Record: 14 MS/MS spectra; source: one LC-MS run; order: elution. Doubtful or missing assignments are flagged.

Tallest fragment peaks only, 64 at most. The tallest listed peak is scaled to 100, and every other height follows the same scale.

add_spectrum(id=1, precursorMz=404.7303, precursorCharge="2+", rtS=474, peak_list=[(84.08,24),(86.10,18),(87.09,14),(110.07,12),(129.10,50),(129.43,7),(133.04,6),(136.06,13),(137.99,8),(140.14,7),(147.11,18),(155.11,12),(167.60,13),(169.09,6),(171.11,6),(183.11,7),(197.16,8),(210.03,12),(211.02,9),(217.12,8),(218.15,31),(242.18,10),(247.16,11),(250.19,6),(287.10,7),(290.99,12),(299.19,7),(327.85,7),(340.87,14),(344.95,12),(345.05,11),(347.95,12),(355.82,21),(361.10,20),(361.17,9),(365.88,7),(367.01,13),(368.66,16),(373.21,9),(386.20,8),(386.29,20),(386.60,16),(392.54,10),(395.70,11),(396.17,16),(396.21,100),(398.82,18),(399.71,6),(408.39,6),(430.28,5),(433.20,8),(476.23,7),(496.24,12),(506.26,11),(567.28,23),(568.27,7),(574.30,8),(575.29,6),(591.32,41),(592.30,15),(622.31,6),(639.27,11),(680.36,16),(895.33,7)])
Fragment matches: 147.11 [y1 +K] | 218.15 [y2 +A] | 496.24 [y4 +YD] | 567.28 [y5 +A] | 680.36 [y6 +I] | 242.18 [b2 +KI] | 591.32 [b5 +AYD] | 396.21 [prec-NH3^2] | 84.08 [immonium K-NH3] | 86.10 [immonium L/I]
Sequence: KIAYDAK (confidence 70%)

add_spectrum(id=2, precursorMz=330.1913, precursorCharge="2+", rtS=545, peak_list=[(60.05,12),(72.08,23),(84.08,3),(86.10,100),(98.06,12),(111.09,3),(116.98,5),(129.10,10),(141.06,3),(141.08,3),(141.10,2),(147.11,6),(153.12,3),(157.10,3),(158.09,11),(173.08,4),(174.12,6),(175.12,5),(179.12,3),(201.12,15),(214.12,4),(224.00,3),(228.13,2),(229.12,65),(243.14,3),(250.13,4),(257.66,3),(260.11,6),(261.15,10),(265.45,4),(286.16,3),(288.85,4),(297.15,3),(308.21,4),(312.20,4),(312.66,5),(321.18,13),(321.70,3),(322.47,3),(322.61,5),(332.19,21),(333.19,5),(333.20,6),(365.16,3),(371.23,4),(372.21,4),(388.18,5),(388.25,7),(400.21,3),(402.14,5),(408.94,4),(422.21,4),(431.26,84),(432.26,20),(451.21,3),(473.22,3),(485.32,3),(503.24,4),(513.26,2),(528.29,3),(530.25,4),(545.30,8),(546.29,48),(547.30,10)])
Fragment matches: none made
Sequence: unidentified

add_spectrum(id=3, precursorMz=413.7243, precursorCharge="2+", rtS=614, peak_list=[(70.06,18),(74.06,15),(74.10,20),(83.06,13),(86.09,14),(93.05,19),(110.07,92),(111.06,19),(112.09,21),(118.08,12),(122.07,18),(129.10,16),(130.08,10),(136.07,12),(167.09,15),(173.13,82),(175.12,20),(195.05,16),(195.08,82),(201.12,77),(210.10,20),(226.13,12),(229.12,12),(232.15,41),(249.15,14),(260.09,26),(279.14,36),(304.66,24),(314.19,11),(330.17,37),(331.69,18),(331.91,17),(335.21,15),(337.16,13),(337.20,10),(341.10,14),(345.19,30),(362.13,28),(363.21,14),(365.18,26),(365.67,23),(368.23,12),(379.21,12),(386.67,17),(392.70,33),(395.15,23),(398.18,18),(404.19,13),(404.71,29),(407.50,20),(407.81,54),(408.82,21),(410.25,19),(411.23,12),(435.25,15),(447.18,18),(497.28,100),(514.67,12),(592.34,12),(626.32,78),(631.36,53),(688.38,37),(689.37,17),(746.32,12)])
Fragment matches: 175.12 [y1 +R] | 497.28 [y4 +PPQ] | 249.15 [y4^2] | 626.32 [y5 +E] | 363.21 [y6^2 +V] | 201.12 [b2 +TV] | 330.17 [b3 +E] | 304.66 [y5-H2O^2] | 173.13 [a2] | 404.71 [prec-H2O^2] | 70.06 [immonium P] | 74.06 [immonium T] | 112.09 [immonium R-NH3]
Sequence: TVEPPQR (confidence 30%)

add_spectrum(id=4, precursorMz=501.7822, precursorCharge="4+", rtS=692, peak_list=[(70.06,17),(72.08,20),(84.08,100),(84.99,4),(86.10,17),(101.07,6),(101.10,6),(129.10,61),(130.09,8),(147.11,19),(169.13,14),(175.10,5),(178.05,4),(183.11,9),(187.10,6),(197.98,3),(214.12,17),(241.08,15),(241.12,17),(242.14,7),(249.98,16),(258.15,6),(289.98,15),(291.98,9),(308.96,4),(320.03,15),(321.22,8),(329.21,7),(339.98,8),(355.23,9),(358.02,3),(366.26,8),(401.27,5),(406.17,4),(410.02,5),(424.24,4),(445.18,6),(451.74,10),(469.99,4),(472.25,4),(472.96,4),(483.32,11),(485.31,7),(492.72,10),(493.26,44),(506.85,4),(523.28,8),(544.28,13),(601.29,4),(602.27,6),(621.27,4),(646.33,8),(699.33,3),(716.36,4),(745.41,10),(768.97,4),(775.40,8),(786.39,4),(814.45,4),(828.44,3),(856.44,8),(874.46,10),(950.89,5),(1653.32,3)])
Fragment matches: none made
Sequence: not identified

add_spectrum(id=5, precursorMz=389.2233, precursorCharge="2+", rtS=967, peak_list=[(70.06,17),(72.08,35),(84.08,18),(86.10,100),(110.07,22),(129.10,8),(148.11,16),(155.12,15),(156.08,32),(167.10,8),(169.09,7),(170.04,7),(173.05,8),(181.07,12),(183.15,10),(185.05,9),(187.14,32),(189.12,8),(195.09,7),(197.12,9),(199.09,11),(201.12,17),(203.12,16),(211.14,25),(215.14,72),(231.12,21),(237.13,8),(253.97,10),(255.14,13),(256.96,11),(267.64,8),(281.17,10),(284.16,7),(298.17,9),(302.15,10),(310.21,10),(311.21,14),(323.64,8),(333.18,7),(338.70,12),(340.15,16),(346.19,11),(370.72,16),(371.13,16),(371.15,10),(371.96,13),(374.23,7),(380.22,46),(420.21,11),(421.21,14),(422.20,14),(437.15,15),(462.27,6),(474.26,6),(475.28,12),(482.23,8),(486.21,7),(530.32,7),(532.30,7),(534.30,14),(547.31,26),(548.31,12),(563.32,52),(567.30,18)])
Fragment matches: none made
Sequence: unassigned

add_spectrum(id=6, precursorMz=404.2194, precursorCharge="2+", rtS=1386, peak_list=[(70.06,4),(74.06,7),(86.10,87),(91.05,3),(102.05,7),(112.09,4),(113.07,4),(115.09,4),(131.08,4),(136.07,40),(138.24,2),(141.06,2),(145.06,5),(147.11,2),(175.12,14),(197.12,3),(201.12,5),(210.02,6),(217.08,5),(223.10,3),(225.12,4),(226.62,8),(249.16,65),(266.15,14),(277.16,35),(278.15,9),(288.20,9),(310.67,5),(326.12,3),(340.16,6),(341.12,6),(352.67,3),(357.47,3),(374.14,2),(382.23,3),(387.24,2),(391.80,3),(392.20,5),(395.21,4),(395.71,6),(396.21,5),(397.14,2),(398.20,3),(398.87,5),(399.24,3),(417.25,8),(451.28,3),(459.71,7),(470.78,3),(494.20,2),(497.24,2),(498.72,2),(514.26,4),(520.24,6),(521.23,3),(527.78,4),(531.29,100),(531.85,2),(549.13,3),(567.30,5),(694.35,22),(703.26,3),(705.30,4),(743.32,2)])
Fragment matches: none made
Sequence: unassigned

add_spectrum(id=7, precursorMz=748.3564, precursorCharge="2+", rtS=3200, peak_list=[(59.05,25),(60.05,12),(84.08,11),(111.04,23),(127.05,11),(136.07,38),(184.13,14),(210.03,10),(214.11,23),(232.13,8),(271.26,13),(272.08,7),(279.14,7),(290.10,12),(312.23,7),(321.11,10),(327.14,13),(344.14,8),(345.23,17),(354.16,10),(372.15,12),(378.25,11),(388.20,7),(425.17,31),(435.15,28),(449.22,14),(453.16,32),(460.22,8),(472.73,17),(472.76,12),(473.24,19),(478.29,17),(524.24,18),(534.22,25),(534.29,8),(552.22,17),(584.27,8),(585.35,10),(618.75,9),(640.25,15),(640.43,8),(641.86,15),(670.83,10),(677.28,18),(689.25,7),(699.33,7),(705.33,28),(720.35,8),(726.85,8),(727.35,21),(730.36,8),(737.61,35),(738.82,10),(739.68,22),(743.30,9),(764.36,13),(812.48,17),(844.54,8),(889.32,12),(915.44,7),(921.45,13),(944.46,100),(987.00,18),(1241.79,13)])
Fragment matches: none made
Sequence: no peptide assigned

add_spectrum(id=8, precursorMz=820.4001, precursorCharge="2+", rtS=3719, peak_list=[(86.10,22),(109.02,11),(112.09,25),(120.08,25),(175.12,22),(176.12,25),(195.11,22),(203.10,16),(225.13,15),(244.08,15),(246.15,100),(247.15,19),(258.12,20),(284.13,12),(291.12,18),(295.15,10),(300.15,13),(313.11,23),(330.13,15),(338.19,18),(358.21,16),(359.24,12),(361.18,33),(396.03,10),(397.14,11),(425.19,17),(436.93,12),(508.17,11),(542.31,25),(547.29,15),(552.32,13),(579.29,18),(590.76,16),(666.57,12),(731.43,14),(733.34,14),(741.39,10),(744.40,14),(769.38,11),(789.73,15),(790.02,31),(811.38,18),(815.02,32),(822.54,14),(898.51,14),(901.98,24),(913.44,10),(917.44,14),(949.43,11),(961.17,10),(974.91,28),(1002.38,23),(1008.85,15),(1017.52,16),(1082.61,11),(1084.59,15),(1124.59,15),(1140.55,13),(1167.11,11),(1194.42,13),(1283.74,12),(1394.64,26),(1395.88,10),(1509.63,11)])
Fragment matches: none made
Sequence: unassigned

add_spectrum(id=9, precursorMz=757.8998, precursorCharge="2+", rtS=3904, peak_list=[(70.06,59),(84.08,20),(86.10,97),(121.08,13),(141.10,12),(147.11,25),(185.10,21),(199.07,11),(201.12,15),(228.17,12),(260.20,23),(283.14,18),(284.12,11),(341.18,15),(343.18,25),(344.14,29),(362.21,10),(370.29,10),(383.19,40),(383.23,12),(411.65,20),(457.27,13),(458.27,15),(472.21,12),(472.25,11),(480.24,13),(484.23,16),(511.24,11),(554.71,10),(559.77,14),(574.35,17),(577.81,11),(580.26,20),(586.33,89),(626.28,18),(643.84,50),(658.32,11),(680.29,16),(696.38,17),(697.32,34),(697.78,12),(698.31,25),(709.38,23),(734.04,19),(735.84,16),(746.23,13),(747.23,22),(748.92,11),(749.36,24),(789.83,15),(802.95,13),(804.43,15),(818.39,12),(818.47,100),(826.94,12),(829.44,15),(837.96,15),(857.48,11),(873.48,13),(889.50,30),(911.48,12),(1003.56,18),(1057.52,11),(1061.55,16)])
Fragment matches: none made
Sequence: no confident match

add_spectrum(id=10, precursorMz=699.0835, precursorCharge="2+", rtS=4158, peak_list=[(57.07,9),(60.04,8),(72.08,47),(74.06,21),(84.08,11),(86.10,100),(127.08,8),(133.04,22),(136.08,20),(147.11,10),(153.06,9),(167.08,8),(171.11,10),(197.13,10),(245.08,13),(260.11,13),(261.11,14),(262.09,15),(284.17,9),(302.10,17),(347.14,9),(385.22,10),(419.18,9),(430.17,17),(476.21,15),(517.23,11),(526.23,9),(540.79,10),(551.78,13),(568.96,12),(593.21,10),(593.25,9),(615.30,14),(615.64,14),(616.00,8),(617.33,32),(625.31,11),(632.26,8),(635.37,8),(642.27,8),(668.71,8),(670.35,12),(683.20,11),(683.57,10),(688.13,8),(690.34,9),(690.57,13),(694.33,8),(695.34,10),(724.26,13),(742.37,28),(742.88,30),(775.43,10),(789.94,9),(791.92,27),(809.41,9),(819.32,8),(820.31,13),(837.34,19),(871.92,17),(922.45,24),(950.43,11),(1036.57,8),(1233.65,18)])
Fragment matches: none made
Sequence: none found

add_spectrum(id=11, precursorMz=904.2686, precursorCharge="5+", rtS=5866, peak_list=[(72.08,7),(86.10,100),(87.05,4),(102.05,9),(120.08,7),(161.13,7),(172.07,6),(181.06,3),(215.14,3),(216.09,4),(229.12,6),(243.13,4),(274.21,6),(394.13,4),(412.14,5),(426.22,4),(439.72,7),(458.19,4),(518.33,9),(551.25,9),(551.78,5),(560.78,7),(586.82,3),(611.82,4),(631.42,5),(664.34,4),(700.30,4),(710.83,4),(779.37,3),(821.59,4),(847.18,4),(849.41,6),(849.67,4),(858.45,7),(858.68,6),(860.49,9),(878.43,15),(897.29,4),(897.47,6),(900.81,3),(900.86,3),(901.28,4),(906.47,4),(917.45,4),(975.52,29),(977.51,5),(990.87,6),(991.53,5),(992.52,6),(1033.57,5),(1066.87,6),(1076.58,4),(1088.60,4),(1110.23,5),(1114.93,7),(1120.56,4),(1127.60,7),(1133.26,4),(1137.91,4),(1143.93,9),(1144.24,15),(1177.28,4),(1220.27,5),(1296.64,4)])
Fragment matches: none made
Sequence: not identified

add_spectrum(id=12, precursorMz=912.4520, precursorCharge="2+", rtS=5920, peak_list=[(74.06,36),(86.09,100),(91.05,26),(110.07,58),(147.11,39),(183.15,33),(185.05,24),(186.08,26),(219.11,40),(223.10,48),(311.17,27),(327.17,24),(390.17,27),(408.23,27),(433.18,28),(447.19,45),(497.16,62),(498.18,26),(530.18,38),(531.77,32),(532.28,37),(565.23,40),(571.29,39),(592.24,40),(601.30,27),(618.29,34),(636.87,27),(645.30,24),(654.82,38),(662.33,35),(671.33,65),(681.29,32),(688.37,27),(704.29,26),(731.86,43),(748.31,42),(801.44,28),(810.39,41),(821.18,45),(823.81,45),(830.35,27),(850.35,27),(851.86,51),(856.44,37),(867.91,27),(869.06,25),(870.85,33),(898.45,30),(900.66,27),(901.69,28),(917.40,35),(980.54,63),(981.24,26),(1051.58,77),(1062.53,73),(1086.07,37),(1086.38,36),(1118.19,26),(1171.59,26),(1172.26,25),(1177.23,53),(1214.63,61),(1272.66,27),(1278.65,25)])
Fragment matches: 980.54 [y8] | 1051.58 [y9 +A] | 1214.63 [y10 +Y] | 497.16 [b4] | 592.24 [b5-H2O] | 86.09 [immonium L/I]
Sequence: YSMDLYASYIIESLR (confidence 70%)

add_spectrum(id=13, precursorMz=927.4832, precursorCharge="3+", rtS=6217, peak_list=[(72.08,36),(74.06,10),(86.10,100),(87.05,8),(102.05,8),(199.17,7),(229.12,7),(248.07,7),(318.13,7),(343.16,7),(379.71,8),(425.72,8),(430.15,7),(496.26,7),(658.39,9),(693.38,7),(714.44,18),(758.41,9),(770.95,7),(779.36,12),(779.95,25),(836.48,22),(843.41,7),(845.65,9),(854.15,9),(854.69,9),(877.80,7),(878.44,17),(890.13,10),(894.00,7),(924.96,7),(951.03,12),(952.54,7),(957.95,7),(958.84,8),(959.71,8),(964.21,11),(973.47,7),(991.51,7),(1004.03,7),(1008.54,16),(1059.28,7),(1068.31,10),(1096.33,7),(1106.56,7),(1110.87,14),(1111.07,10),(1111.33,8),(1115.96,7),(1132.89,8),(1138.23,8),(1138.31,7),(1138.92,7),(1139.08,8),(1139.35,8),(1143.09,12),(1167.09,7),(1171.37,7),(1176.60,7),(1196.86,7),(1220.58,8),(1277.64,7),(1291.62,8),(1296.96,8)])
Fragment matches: none made
Sequence: no reliable match

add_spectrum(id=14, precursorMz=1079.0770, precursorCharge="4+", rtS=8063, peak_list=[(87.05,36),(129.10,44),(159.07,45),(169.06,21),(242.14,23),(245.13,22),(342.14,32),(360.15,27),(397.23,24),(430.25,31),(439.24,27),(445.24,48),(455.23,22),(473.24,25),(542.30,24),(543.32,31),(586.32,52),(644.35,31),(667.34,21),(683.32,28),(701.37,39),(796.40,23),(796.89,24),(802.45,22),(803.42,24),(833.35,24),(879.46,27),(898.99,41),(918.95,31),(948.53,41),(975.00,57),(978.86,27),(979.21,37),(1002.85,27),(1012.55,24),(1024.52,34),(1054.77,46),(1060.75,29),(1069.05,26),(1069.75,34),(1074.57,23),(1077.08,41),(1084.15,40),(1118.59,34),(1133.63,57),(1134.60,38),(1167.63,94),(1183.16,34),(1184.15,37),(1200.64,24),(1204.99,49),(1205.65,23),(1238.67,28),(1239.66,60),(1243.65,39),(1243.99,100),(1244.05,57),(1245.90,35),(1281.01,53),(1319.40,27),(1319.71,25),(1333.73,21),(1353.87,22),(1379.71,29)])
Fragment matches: none made
Sequence: no reliable match

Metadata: Organism of origin: Morus alba. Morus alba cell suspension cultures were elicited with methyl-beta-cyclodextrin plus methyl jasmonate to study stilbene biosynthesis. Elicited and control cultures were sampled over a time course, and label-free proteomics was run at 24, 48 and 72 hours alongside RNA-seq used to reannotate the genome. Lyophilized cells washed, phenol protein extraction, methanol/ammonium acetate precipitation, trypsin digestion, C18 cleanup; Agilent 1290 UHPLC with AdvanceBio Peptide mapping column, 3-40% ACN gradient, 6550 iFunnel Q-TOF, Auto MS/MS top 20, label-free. Experimental condition: material: suspension culture cells; extract: total protein, phenol extraction, tryptic digest. Protein cleavage by trypsin. Spectra were acquired by CID fragmentation; the instrument was 6550 iFunnel Q-TOF LC/MS.